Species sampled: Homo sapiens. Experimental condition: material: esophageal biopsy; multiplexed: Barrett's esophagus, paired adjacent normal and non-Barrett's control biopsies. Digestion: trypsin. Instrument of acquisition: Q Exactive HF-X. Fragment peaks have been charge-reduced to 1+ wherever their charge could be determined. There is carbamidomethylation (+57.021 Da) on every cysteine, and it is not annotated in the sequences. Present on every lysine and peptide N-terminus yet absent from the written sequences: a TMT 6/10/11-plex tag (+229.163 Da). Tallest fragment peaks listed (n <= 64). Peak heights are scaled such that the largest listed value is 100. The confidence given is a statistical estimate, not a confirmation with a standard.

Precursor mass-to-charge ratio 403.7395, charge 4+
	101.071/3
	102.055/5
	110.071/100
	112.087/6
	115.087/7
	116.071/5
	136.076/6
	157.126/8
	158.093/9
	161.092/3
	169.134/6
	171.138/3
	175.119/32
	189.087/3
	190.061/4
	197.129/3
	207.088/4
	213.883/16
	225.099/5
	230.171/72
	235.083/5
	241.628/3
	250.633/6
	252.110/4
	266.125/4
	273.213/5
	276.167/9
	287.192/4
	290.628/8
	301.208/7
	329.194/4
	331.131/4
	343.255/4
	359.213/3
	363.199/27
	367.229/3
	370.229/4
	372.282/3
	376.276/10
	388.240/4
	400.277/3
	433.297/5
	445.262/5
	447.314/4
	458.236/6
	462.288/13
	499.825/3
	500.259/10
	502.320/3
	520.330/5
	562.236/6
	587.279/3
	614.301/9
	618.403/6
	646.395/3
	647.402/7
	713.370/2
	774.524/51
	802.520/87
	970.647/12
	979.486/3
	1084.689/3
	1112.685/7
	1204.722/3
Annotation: 175.119 (y1 +R); 276.167 (y2 +T); 363.199 (y3 +S); 500.259 (y4 +H); 250.633 (y4^2); 614.301 (y5 +N); 713.370 (y6 +V); 301.208 (b1 +A); 388.240 (b2 +S); 445.262 (b3 +G); 802.520 (b4 +K); 499.825 (b6^2 +PV); 1112.685 (b7 +N); 158.093 (y1-NH3); 241.628 (y4-H2O^2); 370.229 (b2-H2O); 273.213 (a1); 774.524 (a4); 1084.689 (a7); 161.092 (ST-CO internal); 169.134 (PV-CO internal); 189.087 (ST internal); 197.129 (PV internal); 207.088 (HS-H2O internal); 225.099 (HS internal); 252.110 (NH internal); 502.320 (SGK internal); 110.071 (imm(H)); 112.087 (imm(R-NH3)); 230.171 (cleaved tag)
Best candidate: ASGKPVNHSTR (prob. 0.99)
Molecular formula: C63[13C]8H120N20[15N]2O20
Calculated mass: 1610.9258 Da
Precursor error: +1.9 ppm
Explained intensity: 72%
Bond coverage: 10 of 10
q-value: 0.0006
Order taken from the database: none